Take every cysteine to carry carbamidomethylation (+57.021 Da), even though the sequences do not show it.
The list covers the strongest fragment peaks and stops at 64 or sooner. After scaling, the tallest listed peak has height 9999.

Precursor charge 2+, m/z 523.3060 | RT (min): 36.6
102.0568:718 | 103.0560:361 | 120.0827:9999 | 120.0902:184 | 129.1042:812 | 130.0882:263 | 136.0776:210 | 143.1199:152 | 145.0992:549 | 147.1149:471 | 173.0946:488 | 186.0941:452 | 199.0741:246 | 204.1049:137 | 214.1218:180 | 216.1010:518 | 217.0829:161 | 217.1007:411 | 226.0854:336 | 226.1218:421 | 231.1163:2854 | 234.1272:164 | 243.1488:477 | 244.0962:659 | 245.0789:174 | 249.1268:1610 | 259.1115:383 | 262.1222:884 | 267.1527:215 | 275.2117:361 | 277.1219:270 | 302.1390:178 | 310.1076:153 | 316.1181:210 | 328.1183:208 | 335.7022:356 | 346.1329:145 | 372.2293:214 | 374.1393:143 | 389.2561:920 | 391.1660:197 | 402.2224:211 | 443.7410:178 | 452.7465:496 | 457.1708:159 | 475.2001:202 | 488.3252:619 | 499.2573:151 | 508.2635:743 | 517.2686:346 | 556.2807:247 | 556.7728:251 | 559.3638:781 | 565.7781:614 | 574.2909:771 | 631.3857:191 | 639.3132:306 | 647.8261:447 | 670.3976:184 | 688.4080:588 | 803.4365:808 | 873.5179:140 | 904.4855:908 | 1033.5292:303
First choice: TAELTAAIQK
Confidence: very likely
Chemical formula: C45H80N12O16
Calculated monoisotopic mass: 1044.5815 Da
Mass error: +15.2 ppm
Bond coverage: 4 of 9
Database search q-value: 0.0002
Source protein: Master regulator for biofilm formation via regulation of RNase Y (rnyA, A0A1D2L3A4)
Residues: 11-20
Organism: Brochothrix thermosphacta
Order not fixed by the main ion series: T1-A2, T5-Q9
Identified fragments: immonium E (102.0568); y1-18 (129.1042); y1-17 (130.0882); a2 (145.0992); y1 (147.1149); b2 (173.0946); b3 (302.1390); y6 (631.3857); y8 (873.5179)
Likely also present: EFFNETDEAVNKK (3+, m/z 524.26): y2 (275.2117); b2 (277.1219); y3 (389.2561); y4 (488.3252); y5 (559.3638); y6 (688.4080); y7 (803.4365); y8 (904.4855); y9 (1033.5292)

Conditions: The sample: material: bacterial cells; medium: meat simulation medium; time: exponential growth phase. Enzymatic digestion was performed using trypsin. MS/MS on Q Exactive HF-X, fragmentation by HCD.